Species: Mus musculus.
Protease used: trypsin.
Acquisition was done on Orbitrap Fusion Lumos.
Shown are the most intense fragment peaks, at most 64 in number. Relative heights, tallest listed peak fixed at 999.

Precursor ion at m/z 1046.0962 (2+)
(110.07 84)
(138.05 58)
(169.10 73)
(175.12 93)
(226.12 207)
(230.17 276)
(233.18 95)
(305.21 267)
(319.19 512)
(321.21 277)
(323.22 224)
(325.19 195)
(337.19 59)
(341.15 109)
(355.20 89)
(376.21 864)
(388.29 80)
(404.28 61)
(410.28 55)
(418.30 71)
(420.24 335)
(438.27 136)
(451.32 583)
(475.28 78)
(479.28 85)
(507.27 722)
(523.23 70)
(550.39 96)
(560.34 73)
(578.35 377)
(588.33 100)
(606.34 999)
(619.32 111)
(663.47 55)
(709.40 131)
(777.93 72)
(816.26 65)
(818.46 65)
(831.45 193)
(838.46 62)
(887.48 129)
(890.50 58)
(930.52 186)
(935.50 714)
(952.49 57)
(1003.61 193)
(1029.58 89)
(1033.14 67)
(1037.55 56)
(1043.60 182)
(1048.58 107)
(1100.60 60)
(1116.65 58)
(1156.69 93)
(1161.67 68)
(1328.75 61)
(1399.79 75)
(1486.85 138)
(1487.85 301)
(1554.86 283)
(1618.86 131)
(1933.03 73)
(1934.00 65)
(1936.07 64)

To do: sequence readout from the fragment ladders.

The precursor at m/z 1046.0962, charge 2+, has a neutral mass of 2090.178 Da.

Reading the y ions from the C-terminus, with water plus a proton (19.018) as the start:
y1 451.32: +432.30 = K(+304.21)
y3 709.40: +258.08 = perhaps E + E
y5 935.50: +226.10 = tentatively E + P, order unknown
y6 1048.58: +113.08 = L/I
y7 1161.67: +113.09 = L/I
Mass difference, last y ion to MH+: 929.52 = a gap, not read here

Here is the b series, read from the N-terminus and starting from a proton (1.007):
b1 420.24: +419.23 = D with the terminal +304.21
b2 507.27: +87.03 = S
b3 606.34: +99.07 = V
b5 831.45: +225.11 = tentatively P + Q, order unknown
b6 930.52: +99.07 = V
b7 1043.60: +113.08 = L/I
b8 1156.69: +113.09 = L/I

These singly charged ions give only part of the sequence: [TMTpro]-DSV<225.11>VLL<226.10><258.08>K[TMTpro]. Read L as L or I.

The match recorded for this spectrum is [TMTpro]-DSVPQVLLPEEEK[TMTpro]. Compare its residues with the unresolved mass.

- PQ: calculated 225.111, observed 225.11
- PE: calculated 226.095, observed 226.10
- EE: calculated 258.085, observed 258.08
Peptide mass: 2090.176 Da (calculated).

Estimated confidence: firm
Peak annotations:
| m/z | ion |
|---|---|
| 226.12 | PQ internal |
| 305.21 | cleaved tag |
| 325.19 | VPQ internal |
| 420.24 | b1 |
| 438.27 | PQVL internal |
| 451.32 | y1 |
| 479.28 | a2 |
| 507.27 | b2 |
| 578.35 | a3 |
| 588.33 | b3-H2O |
| 606.34 | b3 |
| 709.40 | y3 |
| 831.45 | b5 |
| 930.52 | b6 |
| 935.50 | y5 |
| 1043.60 | b7 |
| 1048.58 | y6 |
| 1156.69 | b8 |
| 1161.67 | y7 |